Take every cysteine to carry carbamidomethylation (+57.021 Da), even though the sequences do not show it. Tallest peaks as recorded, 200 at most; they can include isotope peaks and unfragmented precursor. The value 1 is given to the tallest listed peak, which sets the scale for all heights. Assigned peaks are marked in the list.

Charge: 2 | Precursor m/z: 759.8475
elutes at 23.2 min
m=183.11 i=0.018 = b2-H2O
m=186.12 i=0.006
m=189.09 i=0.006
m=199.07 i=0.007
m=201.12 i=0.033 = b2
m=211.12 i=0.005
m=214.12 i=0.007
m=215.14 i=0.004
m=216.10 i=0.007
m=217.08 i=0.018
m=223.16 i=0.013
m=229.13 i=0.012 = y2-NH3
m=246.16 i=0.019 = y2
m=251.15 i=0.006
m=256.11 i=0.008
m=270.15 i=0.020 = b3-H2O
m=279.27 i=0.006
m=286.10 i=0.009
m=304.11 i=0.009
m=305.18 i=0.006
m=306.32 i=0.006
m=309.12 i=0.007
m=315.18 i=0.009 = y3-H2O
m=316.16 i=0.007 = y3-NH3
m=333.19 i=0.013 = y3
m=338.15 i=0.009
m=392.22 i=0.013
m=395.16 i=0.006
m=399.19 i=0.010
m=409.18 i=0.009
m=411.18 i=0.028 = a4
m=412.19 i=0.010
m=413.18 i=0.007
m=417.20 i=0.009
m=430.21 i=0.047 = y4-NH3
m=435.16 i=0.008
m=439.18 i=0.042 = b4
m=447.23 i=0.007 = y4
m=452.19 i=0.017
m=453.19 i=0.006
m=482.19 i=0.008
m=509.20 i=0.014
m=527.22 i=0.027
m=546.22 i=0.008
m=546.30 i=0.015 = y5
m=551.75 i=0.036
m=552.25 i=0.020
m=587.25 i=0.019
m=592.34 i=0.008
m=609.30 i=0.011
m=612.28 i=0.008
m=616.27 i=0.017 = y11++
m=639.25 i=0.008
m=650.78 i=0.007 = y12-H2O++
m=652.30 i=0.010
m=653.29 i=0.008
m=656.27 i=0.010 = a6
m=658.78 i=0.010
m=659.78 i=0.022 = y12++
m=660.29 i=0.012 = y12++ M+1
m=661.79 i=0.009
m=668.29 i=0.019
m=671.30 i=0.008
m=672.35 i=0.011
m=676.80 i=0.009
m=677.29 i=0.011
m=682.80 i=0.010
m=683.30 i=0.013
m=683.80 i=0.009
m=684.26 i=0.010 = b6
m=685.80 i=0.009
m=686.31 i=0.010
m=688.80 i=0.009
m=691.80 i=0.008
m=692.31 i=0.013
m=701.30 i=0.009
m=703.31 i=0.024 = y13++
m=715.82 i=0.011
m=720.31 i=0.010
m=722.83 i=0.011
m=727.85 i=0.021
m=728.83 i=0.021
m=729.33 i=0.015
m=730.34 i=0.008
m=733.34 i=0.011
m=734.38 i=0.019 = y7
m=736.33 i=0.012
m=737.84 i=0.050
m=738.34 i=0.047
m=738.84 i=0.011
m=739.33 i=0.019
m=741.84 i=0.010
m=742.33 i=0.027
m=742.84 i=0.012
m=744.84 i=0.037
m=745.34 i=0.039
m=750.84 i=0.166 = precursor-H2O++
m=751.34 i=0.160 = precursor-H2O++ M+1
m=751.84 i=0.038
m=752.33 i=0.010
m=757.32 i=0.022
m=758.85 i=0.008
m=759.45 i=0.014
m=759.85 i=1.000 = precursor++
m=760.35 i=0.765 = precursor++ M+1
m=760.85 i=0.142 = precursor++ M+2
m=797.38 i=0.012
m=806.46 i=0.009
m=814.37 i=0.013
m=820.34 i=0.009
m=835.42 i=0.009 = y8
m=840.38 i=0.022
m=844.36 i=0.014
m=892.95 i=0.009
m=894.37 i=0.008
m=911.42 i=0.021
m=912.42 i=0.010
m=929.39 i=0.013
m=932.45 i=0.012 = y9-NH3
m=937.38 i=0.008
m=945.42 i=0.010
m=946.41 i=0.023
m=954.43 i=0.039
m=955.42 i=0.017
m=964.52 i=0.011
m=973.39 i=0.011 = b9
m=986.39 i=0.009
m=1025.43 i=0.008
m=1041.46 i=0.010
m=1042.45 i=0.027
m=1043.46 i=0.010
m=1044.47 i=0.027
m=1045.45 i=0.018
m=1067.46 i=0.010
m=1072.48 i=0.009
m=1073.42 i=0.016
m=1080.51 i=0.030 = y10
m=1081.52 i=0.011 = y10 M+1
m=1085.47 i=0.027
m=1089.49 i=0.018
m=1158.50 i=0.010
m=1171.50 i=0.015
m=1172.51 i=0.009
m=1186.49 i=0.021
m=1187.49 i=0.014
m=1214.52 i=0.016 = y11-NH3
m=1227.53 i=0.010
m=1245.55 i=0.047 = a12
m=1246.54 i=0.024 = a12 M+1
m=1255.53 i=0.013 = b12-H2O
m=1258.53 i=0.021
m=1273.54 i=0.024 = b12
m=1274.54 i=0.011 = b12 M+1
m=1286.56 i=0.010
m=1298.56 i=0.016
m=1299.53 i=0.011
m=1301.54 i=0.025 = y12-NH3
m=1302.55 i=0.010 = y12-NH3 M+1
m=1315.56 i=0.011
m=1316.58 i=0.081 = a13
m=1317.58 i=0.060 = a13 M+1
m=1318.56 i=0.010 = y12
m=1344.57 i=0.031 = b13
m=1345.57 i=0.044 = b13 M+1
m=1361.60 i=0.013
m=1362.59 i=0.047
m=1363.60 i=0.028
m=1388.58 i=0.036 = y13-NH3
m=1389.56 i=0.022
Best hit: LSSEMNTSTVNSAR with a sodium ion in place of a proton (+21.982 Da) (unlocalised)
Reliability: 90%
Alternative assignments: n/a
Protein match: Lamin-B1 (LMNB1, P20700); Residues: 277-290; Protein's organism: Homo sapiens; Precursor neutral mass: 1517.680 Da

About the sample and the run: The sample analysed here came from Homo sapiens. Recorded for this sample: material: cells (anti-HA immunoprecipitate); genotype: HA-iRhom2 wild type; treatment: GFP control; medium: DMEM high glucose with 10% FBS; extract: anti-HA pull-down, on-bead tryptic digest. The proteins were cleaved with trypsin. Data were collected with HCD fragmentation on Q Exactive.